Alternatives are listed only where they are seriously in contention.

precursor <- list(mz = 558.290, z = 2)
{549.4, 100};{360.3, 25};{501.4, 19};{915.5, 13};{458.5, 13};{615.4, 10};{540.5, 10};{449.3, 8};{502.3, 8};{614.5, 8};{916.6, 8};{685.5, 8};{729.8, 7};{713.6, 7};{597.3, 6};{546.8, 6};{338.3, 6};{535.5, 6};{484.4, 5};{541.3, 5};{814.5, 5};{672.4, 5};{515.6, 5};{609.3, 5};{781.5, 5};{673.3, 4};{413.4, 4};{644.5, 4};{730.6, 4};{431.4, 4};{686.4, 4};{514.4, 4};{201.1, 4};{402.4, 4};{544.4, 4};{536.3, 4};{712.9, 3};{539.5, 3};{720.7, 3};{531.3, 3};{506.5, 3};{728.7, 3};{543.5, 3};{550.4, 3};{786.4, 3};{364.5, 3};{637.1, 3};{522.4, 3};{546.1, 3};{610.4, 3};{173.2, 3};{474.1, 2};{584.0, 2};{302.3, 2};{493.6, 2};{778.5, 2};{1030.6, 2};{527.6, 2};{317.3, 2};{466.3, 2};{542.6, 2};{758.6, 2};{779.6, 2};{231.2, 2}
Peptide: SLTEALYYR [99%]
Calculated monoisotopic mass: 1114.5659 Da
Intensity explained: 52%
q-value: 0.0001
Labelled peaks:
{549.4, 100} = precursor-H2O++;{360.3, 25} = ?;{501.4, 19} = y3+;{915.5, 13} = y7+;{458.5, 13} = y7++;{615.4, 10} = b6+;{540.5, 10} = ?;{449.3, 8} = y7-H2O++;{502.3, 8} = ?;{614.5, 8} = y4+;{916.6, 8} = y7+ iso1;{685.5, 8} = y5+;{729.8, 7} = ?;{713.6, 7} = ?;{597.3, 6} = ?;{546.8, 6} = ?;{338.3, 6} = y2+;{535.5, 6} = ?;{484.4, 5} = ?;{541.3, 5} = ?;{814.5, 5} = y6+;{672.4, 5} = ?;{515.6, 5} = ?;{609.3, 5} = ?;{781.5, 5} = ?;{673.3, 4} = ?;{413.4, 4} = b4-H2O+;{644.5, 4} = ?;{730.6, 4} = ?;{431.4, 4} = b4+;{686.4, 4} = y5+ iso1;{514.4, 4} = ?;{201.1, 4} = ?;{402.4, 4} = ?;{544.4, 4} = ?;{536.3, 4} = ?;{712.9, 3} = ?;{539.5, 3} = ?;{720.7, 3} = ?;{531.3, 3} = ?;{506.5, 3} = ?;{728.7, 3} = ?;{543.5, 3} = ?;{550.4, 3} = ?;{786.4, 3} = ?;{364.5, 3} = ?;{637.1, 3} = ?;{522.4, 3} = ?;{546.1, 3} = ?;{610.4, 3} = ?;{173.2, 3} = a2+;{474.1, 2} = ?;{584.0, 2} = ?;{302.3, 2} = b3+;{493.6, 2} = ?;{778.5, 2} = b7+;{1030.6, 2} = ?;{527.6, 2} = ?;{317.3, 2} = ?;{466.3, 2} = ?;{542.6, 2} = ?;{758.6, 2} = ?;{779.6, 2} = ?;{231.2, 2} = ?

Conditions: Organisms in this study: Bathymodiolus thermophilus and Bathymodiolus azoricus. The sample: material: gill tissue. Digestion protease: trypsin. Low-resolution MS/MS; allow 0.5 m/z on fragment masses.